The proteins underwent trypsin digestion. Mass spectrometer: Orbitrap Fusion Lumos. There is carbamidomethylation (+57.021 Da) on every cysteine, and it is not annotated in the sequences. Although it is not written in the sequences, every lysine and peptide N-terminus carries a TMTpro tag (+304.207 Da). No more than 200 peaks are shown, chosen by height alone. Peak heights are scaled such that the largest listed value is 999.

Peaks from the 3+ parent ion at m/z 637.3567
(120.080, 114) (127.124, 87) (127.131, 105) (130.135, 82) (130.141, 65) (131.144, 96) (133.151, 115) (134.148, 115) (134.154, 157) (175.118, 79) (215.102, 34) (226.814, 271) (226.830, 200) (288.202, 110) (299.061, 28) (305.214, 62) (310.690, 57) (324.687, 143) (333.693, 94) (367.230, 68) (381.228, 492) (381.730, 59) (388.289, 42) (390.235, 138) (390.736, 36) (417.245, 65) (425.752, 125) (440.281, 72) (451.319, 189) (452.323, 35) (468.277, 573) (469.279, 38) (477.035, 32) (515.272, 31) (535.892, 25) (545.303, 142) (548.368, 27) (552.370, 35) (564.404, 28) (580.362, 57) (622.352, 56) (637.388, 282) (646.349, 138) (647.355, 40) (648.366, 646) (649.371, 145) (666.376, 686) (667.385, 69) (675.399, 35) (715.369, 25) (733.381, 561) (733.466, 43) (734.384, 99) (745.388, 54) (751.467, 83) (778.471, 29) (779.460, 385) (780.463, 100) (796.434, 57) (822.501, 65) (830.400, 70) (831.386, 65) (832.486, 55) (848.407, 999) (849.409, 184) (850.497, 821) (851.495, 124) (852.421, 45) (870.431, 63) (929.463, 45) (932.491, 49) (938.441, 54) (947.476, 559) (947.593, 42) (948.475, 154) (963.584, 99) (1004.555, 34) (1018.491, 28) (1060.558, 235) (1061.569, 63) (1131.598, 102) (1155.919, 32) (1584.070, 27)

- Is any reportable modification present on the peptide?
  Nope.

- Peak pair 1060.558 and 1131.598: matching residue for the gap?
  The spacing of 71.040 matches alanine (A), whose residue mass is 71.037.

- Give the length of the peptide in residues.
  14 residues long.

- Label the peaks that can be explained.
  175.118: y1
288.202: y2
417.245: y3
545.303: y4
646.349: y5
733.381: y6
848.407: y7
947.476: y8
1060.558: y9
1131.598: y10
468.277: b1
666.376: b3
779.460: b4
850.497: b5
963.584: b6
715.369: y6-H2O
830.400: y7-H2O
831.386: y7-NH3
929.463: y8-H2O
648.366: b3-H2O
832.486: b5-H2O
440.281: a1
751.467: a4
822.501: a5
215.102: internal VD
305.214: tag ion
127.124: reporter ion
127.131: reporter ion
130.135: reporter ion
130.141: reporter ion
131.144: reporter ion
133.151: reporter ion
134.148: reporter ion
134.154: reporter ion
469.279: b1 13C
647.355: y5 13C
649.371: b3-H2O 13C
667.385: b3 13C
734.384: y6 13C
780.463: b4 13C
849.409: y7 13C
851.495: b5 13C
948.475: y8 13C
1061.569: y9 13C

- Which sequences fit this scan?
  * YPTLALVDSTQELR: very high, 99%

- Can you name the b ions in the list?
  b1, b3, b4, b5 and b6.

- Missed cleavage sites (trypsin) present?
  Missed cleavages: none.

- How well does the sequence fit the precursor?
  Compared with the calculated m/z (637.3567), the error amounts to +0.1 ppm.